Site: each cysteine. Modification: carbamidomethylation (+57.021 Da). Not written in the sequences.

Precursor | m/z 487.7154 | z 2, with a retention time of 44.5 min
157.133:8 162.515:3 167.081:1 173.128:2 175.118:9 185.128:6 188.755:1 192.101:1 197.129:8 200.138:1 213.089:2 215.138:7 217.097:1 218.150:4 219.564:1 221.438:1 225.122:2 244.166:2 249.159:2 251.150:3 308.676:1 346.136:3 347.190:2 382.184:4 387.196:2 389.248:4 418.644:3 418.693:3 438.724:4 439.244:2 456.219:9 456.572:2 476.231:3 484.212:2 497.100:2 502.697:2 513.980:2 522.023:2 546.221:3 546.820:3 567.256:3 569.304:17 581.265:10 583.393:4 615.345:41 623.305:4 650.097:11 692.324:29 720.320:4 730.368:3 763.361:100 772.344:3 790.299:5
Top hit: IAS[Phospho]FEEAK
Posterior probability: 99%
Modified residues: phosphorylation on S3
Chemical formula: C40H64N9O17P
Explained intensity: 47%
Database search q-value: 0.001
Protein match: Serine/threonine-protein phosphatase (LOC113057688, A0A6P6LB34)
Protein positions: 474-481
Observed mass: 973.416 Da
Residues whose order the peaks leave open: I1-A2, A7-K8
Annotation:
| m/z | ion |
|---|---|
| 218.15 | y2 +AK |
| 347.19 | y3 +E |
| 476.23 | y4 +E |
| 623.31 | y5 +F |
| 790.30 | y6 +S[Phospho] |
| 185.13 | b2 +IA |
| 200.14 | y2-H2O |
| 692.32 | y6-H3PO4 |
| 763.36 | y7-H3PO4 |
| 382.18 | y7-H3PO4++ |
| 157.13 | a2 |
| 438.72 | precursor-H3PO4++ |

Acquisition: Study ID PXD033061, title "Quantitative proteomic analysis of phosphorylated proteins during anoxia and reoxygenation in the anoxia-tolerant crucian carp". Organism(s): Carassius carassius. Experimental condition: material: brain; extract: phosphopeptides (TiO2 enrichment). For digestion, trypsin was used. Acquired on Q Exactive.